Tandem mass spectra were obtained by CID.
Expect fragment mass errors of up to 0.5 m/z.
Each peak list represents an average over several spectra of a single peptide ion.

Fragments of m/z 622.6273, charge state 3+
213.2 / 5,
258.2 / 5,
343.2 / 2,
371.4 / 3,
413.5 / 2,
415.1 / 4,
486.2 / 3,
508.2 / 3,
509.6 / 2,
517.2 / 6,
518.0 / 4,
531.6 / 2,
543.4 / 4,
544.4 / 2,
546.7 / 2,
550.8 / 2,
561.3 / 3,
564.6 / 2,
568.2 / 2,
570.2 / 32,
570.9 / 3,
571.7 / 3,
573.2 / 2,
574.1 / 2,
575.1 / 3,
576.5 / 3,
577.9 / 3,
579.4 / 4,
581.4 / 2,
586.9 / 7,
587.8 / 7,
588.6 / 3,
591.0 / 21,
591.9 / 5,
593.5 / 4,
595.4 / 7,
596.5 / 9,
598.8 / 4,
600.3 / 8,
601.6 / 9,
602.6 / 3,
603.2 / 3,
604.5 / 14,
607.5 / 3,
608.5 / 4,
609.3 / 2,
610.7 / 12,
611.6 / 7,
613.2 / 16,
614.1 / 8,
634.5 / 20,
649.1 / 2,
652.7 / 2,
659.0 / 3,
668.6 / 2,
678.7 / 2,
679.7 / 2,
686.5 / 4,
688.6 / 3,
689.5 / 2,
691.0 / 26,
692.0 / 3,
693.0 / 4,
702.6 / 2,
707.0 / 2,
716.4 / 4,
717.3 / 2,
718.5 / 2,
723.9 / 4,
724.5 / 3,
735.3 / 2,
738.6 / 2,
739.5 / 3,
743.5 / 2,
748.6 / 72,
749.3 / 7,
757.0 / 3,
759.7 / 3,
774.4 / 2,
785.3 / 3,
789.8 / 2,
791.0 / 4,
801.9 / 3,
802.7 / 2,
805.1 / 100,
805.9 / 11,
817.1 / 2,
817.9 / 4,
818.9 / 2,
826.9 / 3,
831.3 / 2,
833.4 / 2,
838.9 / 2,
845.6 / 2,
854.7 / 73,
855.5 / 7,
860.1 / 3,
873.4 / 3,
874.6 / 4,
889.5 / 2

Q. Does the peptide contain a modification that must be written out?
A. Modified: yes (carbamidomethylation on C9 and carbamidomethylation on C15).

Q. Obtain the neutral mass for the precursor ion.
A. 1864.860 Da, which is the difference m/z − 1.00728 multiplied by 3.

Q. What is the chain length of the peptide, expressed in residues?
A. It has 16 residues.

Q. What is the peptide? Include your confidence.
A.
#1 SAVLDISFC[+57.0215]PFQHGC[+57.0215]K | 99%

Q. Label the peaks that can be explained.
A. 805.1 (y13++), 854.7 (y14++), 748.6 (y12++), 570.2 (y14+++), 691.0 (y11++), 591.0 (y9++), 634.5 (y10++), 610.7 (b11-H2O++ or b11-NH3++), 258.2 (b3+), 686.5 (b7+), 486.2 (b5+), 873.4 (y7+)

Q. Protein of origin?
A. Nucleoporin seh1 (seh1, Q10099), residues 112 to 127.

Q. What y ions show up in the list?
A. y7, y9, y10, y11, y12, y13 and y14.